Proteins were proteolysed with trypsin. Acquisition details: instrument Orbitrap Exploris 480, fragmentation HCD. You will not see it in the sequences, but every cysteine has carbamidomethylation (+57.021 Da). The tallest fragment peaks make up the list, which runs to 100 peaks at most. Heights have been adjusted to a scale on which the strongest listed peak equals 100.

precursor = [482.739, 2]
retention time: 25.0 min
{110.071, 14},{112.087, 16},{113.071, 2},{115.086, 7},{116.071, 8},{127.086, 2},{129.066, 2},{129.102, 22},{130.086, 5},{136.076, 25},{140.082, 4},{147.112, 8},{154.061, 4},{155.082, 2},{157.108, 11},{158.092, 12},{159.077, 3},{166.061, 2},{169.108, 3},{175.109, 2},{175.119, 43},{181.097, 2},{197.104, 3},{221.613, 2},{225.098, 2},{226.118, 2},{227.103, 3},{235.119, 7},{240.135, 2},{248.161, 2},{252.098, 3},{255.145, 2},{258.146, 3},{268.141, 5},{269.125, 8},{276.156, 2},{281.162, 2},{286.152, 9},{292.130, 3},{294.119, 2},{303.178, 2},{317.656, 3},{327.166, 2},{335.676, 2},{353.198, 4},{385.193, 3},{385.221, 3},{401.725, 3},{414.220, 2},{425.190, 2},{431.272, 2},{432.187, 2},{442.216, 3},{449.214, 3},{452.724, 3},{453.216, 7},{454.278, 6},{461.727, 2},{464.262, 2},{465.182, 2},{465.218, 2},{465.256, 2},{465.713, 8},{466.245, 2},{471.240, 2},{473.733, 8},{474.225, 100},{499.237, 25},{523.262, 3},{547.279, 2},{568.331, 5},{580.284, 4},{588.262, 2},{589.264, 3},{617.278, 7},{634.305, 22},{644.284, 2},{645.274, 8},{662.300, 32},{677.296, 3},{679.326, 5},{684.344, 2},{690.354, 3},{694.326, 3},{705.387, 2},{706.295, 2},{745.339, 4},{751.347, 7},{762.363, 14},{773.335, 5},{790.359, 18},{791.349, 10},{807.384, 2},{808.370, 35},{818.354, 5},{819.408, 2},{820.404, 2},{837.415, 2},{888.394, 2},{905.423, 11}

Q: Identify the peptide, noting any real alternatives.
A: RGGNGGYQR (high)

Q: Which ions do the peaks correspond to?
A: 112.087 (imm. R-NH3), 136.076 (imm. Y), 157.108 (y1-H2O), 158.092 (y1-NH3), 175.119 (y1), 197.104 (b2-NH3), 221.613 (b5++), 286.152 (y2-NH3), 292.130 (int YQ), 303.178 (y2), 385.193 (b4), 414.220 (a5), 425.190 (b5-NH3), 442.216 (b5), 449.214 (y3-NH3), 466.245 (y3), 471.240 (a6), 473.733 (p-H2O++), 474.225 (p-NH3++), 499.237 (b6), 523.262 (y4), 580.284 (y5), 634.305 (a7), 644.284 (b7-H2O), 645.274 (b7-NH3), 662.300 (b7), 677.296 (y6-NH3), 694.326 (y6), 751.347 (y7), 762.363 (a8), 773.335 (b8-NH3), 790.359 (b8), 791.349 (y8-NH3), 808.370 (y8)

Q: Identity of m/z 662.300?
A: For m/z 662.300, the assignment is b7: the first 7 residues (RGGNGGY), charge 1+.